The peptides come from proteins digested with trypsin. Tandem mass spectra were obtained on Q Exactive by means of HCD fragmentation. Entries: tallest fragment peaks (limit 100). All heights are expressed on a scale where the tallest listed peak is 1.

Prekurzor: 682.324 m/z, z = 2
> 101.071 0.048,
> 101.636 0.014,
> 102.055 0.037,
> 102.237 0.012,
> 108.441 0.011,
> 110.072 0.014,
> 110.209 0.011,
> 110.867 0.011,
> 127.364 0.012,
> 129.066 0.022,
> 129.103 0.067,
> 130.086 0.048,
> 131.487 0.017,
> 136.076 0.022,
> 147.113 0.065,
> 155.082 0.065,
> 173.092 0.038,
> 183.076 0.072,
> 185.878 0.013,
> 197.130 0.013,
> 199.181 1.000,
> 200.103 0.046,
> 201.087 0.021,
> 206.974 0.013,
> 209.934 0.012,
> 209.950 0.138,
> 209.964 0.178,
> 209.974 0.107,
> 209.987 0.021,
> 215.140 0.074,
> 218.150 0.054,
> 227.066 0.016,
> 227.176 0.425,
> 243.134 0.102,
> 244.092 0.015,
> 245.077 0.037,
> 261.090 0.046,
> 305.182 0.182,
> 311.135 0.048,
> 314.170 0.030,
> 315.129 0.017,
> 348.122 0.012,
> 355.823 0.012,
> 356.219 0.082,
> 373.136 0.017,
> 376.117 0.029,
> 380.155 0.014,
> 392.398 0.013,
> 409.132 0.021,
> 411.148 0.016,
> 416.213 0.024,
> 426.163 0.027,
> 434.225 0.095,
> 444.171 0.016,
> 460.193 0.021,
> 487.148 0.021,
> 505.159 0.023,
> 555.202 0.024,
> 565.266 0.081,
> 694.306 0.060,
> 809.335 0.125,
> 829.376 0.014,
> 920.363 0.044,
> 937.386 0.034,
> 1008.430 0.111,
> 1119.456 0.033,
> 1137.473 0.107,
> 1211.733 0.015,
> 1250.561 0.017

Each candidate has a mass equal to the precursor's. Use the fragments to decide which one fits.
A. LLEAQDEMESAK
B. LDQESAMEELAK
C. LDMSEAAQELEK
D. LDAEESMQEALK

Option A, LLEAQDEMESAK. b and y ions matched in the spectrum: 13 for A, 3 for B, 2 for C and 2 for D.

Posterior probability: 99%
Labelled peaks: 147.11 [y1 +K], 218.15 [y2 +A], 305.18 [y3 +S], 434.23 [y4 +E], 565.27 [y5 +M], 694.31 [y6 +E], 809.34 [y7 +D], 937.39 [y8 +Q], 1008.43 [y9 +A], 1137.47 [y10 +E], 1250.56 [y11 +L], 227.18 [b2 +LL], 356.22 [b3 +E], 129.10 [y1-H2O], 130.09 [y1-NH3], 416.21 [y4-H2O], 920.36 [y8-NH3], 460.19 [y8-H2O^2], 1119.46 [y10-H2O], 199.18 [a2], 173.09 [EA-CO internal], 183.08 [EA-H2O internal], 200.10 [AQ internal], 201.09 [EA internal], 215.14 [LE-CO internal], 227.07 [DE-H2O internal], 243.13 [LE internal], 244.09 [QD internal], 245.08 [DE internal], 261.09 [EM internal], 314.17 [LEA internal], 315.13 [AQD internal], 348.12 [MES internal], 373.14 [QDE internal], 376.12 [DEM internal], 444.17 [EAQD internal], 505.16 [DEME internal], 101.07 [imm(Q)], 102.06 [imm(E)]